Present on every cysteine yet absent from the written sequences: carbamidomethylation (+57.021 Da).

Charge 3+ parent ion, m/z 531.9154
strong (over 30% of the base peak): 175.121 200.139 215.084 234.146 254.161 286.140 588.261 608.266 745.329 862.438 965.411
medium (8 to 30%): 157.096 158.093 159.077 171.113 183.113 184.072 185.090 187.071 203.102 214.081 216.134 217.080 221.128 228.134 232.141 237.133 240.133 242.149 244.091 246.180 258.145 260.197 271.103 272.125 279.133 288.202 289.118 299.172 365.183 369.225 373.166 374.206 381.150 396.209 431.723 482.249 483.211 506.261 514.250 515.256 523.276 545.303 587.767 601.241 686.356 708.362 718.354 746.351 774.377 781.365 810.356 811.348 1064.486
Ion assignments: 588.261 (y11-NH3^2+), 965.411 (y9), 608.266 (y6), 745.329 (y7), 234.146 (y2), 365.183 (y3), 1064.486 (y10), 271.103 (b4-H2O), 483.211 (y9^2+), 299.172 (internal GIQ), 289.118 (b4), 214.081 (b3-H2O), 240.133 (internal SGI-H2O), 244.091 (internal GAD), 381.150 (internal HGAD), 373.166 (y7^2+), 686.356 (b8), 258.145 (internal SGI), 587.767 (y11-H2O^2+), 216.134 (y2-H2O)
Proposed peptide: SGSGIQVGYHGADMSK
Certainty: 99%
Mods: none | Elemental formula: C66H104N20O24S | Monoisotopic mass: 1592.7253 Da | Matched intensity: 36% | Backbone bonds with an ion: 8 of 15 | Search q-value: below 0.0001 | Protein's organism: Cupriavidus metallidurans | Residues the ladder does not order: S1-G4, I5-Q6, G11-D13, S15-K16

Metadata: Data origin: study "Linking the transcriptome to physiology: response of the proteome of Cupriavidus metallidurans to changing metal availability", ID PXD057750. Sample organism: Cupriavidus metallidurans CH34. Sample details: medium: Tris-buffered mineral salt medium with sodium gluconate. Enzymatic digestion was performed using trypsin. Acquired on Orbitrap Exploris 480 with HCD.